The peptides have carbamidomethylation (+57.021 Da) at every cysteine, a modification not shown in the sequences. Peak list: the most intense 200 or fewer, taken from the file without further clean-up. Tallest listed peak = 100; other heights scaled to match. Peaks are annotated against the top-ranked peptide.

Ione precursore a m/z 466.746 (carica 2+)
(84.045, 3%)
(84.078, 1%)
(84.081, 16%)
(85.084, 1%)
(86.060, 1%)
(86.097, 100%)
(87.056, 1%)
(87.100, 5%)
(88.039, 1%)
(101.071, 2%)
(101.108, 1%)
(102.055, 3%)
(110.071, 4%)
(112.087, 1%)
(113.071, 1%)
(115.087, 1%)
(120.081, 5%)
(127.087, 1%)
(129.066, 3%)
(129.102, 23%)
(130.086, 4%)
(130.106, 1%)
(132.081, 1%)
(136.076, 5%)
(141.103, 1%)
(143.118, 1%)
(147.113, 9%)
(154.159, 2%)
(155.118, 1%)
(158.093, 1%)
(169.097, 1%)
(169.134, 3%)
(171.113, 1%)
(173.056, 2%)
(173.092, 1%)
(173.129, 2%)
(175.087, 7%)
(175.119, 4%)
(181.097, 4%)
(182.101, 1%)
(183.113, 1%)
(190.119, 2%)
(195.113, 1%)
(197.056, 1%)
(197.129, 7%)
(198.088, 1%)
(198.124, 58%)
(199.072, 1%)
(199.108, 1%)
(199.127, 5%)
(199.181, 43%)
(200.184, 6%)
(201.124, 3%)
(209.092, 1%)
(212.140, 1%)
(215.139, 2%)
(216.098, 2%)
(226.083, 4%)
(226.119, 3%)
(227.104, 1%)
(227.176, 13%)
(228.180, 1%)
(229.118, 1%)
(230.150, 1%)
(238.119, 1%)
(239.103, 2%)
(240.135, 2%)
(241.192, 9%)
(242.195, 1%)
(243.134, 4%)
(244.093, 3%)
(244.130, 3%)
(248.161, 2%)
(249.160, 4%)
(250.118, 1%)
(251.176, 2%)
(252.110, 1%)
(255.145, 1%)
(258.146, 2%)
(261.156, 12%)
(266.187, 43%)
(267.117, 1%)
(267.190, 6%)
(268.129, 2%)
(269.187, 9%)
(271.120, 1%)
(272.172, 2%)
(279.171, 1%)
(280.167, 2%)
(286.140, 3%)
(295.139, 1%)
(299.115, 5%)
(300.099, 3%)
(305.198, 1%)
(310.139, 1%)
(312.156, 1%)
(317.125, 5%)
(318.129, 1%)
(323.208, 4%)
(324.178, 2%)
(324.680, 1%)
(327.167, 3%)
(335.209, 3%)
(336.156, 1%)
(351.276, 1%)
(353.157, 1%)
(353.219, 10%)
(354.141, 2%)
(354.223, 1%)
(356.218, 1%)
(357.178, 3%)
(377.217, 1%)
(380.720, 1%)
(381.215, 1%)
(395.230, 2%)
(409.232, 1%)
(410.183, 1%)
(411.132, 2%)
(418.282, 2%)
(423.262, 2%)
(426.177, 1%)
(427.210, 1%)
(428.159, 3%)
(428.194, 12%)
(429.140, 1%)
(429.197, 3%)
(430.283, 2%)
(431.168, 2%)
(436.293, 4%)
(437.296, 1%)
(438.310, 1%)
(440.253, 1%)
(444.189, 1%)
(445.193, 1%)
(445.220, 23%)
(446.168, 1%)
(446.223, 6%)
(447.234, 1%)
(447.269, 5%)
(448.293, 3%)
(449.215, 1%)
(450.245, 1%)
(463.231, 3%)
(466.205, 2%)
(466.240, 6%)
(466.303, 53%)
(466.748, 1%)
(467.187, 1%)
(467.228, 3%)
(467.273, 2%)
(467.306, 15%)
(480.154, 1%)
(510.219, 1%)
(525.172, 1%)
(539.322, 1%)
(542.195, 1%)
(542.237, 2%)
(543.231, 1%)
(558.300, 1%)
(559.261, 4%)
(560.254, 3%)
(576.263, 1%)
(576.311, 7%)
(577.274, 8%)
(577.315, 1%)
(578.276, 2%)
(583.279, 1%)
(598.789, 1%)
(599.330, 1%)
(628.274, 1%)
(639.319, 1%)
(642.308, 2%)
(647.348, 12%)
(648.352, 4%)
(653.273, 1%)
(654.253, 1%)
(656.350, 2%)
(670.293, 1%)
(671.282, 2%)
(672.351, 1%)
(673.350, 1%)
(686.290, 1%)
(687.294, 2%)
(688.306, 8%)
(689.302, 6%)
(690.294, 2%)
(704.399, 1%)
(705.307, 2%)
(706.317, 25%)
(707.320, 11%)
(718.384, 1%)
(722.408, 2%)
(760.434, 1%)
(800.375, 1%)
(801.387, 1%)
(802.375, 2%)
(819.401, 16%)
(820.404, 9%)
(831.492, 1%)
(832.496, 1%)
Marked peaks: 147.11: y1 +K, 261.16: y2 +N, 463.23: y3 +W[+15.9949], 577.27: y4 +N, 706.32: y5 +E, 819.40: y6 +L, 227.18: b2 +LL, 356.22: b3 +E, 129.10: y1-18, 130.09: y1-17, 244.13: y2-17, 445.22: y3-18, 559.26: y4-18, 688.31: y5-18, 801.39: y6-18, 802.38: y6-17, 199.18: a2, 466.75: p^2, 357.18: internal LEN, 428.16: internal ENW[+15.9949]-18, 431.17: internal NW[+15.9949]N, 446.17: internal ENW[+15.9949], 84.05: immonium E-18, 84.08: immonium K-17, 86.10: immonium L/I, 87.06: immonium N, 101.11: immonium K, 102.06: immonium E, 85.08: immonium K-17 M+1, 87.10: immonium L/I M+1, 130.11: y1-18 M+1, 200.18: a2 M+1, 228.18: b2 M+1, 446.22: y3-18 M+1, 447.23: y3-18 M+2, 578.28: y4 M+1, 689.30: y5-18 M+1, 690.29: y5-18 M+2, 707.32: y5 M+1, 820.40: y6 M+1
Possible peptides:
1) LLENW[+15.9949]NK [almost certain]
Precursor neutral mass: 931.477 Da
Order not fixed by the main ion series: none

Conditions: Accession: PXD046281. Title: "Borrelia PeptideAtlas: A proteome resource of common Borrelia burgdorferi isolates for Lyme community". Source organism: Borreliella burgdorferi.